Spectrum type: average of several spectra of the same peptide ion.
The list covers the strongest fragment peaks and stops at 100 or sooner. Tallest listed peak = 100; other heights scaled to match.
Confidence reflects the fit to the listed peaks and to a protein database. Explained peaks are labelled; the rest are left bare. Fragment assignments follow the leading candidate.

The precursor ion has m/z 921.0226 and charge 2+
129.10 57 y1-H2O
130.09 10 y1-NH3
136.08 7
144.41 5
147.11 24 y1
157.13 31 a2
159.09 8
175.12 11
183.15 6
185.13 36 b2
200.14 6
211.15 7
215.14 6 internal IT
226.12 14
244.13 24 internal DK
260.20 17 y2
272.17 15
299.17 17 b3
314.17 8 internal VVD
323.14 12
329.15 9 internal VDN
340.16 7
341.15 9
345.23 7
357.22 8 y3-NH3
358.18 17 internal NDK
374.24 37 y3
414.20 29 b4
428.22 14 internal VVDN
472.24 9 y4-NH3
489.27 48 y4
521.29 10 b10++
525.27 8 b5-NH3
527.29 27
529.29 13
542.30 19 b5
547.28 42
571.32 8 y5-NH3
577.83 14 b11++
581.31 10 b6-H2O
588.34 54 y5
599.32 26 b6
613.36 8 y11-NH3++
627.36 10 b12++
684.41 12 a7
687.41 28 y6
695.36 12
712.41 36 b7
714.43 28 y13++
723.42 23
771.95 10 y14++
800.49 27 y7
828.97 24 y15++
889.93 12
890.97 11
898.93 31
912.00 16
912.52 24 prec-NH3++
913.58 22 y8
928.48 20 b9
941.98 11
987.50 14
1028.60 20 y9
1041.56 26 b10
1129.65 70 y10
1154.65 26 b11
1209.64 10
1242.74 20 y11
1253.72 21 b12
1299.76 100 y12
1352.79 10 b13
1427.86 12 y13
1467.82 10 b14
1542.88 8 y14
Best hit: ALNDKGITDILVVDNLK
Estimated confidence: very high
Close rivals: nothing close
Mods: none; Elemental formula: C81H141N21O27; Theoretical neutral mass: 1840.0306 Da; Matched intensity: 77%; Protein's organism: Escherichia coli

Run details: Material from Escherichia coli was analysed. Precursors were fragmented using HCD.